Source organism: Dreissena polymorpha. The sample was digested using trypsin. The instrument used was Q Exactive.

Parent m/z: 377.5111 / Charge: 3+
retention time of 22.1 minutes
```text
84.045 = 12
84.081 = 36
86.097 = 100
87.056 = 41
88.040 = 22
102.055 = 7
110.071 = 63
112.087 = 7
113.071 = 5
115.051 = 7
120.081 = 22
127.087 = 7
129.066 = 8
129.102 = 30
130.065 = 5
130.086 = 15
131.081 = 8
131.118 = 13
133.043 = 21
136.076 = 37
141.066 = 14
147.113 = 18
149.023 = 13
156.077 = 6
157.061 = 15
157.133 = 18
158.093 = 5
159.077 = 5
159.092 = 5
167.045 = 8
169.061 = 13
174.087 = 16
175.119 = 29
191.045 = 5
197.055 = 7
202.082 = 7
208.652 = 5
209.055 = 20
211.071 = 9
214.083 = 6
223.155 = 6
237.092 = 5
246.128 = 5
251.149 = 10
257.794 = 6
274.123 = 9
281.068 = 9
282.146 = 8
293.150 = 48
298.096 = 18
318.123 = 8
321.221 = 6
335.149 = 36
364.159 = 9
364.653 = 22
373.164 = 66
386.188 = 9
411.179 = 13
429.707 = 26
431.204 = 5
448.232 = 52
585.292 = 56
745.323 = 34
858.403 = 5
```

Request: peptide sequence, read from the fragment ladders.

Taking the precursor at m/z 377.5111 with its charge of 3+, we get a neutral mass of 1129.511 Da.

y series, read from the C-terminus, beginning at water plus a proton (19.018):
y1 175.119: +156.101 = R
y2 335.149: +160.030 = C(+57.02)
y3 448.232: +113.083 = L/I
y4 585.292: +137.060 = H
y5 745.323: +160.031 = C(+57.02)
y6 858.403: +113.080 = L/I
Last y -> MH+ (whole peptide): 272.12 = an unassigned stretch

The steps fix [gap 272.12]LC(+57.02)HLC(+57.02)R, where a mass stands for residues that they leave open. Leu and Ile weigh the same, so both are written L.

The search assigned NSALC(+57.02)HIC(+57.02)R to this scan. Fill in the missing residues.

272.12 = NSA (calculated 272.112)
Calculated mass 1129.512 Da; observed 1129.511 Da.

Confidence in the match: 0.99
Explained peaks:
86.097: immonium L/I
87.056: a1
110.071: immonium H
112.087: immonium R-NH3
131.081: int SA-CO
133.043: immonium C(cam)
141.066: int SA-H2O
158.093: y1-NH3
159.077: int SA
174.087: a2
175.119: y1
202.082: b2
223.155: int HI-CO
246.128: int LC(+57.02)-CO
251.149: int HI
274.123: int LC(+57.02)
293.150: y4++
298.096: int C(+57.02)H
318.123: y2-NH3
335.149: y2
364.653: y5-NH3++
373.164: y5++
411.179: int LC(+57.02)H
429.707: y6++
431.204: y3-NH3
448.232: y3
585.292: y4
745.323: y5
858.403: y6